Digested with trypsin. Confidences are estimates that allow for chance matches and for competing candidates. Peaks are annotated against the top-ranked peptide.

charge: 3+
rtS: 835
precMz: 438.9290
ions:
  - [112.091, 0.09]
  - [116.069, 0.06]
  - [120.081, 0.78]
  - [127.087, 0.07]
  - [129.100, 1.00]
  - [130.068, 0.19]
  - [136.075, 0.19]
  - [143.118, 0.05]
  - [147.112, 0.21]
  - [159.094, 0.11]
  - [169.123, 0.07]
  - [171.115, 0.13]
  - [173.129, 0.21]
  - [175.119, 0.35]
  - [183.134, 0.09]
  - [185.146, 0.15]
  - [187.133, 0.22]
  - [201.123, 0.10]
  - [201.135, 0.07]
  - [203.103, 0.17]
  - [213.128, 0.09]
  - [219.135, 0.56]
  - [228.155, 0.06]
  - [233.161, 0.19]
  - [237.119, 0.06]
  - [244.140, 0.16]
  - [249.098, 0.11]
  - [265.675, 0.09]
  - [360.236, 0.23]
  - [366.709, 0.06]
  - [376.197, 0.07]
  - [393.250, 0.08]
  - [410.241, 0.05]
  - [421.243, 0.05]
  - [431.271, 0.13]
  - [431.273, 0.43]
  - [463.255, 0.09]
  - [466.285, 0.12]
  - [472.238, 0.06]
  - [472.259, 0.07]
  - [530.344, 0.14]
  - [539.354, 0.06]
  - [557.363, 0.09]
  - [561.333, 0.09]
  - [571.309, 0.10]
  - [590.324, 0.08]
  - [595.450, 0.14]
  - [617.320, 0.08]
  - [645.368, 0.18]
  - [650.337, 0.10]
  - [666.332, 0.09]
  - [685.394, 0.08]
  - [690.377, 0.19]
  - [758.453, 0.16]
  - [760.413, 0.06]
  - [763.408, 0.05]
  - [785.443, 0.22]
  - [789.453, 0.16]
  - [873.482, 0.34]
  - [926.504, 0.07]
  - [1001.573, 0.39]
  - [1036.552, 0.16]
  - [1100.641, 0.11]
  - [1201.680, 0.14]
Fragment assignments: {"175.119": "y1", "265.675": "y5++", "360.236": "y3", "431.273": "y4", "472.238": "internal KDLD", "530.344": "y5", "645.368": "y6", "758.453": "y7", "785.443": "b7", "873.482": "y8", "1001.573": "y9", "1100.641": "y10", "1201.680": "y11"}
Interpretation: LTVKDLDVAGKR
Probability correct: 0.99
Lower-ranked matches: none
Modified residues: none
Chemical formula: C57H103N17O18
Theoretical neutral mass: 1313.7667 Da
Error: -1.2 ppm
Matched intensity: 27%
Bond coverage: 10 of 11
Precursor neutral mass: 1313.765 Da
Residues whose order the peaks leave open: G10-K11
Probable second peptide in the scan: FIQHVETTLAR (3+), giving y5 561.333, y6 690.377, y7 789.453, y8 926.504